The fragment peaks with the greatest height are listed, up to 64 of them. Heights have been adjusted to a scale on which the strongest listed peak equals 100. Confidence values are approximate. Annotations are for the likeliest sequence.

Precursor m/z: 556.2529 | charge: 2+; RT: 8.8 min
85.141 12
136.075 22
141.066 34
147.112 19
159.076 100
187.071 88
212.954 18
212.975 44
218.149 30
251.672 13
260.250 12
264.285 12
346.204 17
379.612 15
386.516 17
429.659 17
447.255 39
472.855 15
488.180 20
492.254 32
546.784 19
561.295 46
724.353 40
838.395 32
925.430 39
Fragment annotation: 147.11 [y(1)], 218.15 [y(2)], 346.20 [y(3)], 447.26 [y(4)], 561.30 [y(5)], 724.35 [y(6)], 838.40 [y(7)], 925.43 [y(8)], 187.07 [b(2)], 159.08 [a(2)], 136.08 [immonium Y]
Peptide call: GESNYNTQAK [very high]
Elemental formula: C45H70N14O19 | Precursor error: -2.6 ppm | Matched intensity: 63% | Backbone bonds with an ion: 8 of 9 | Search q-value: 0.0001

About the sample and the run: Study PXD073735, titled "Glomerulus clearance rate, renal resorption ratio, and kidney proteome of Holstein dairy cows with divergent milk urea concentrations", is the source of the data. In terms of species, the sample is from Bos taurus. The protein sample was treated with trypsin for digestion. Instrument | Q Exactive HF.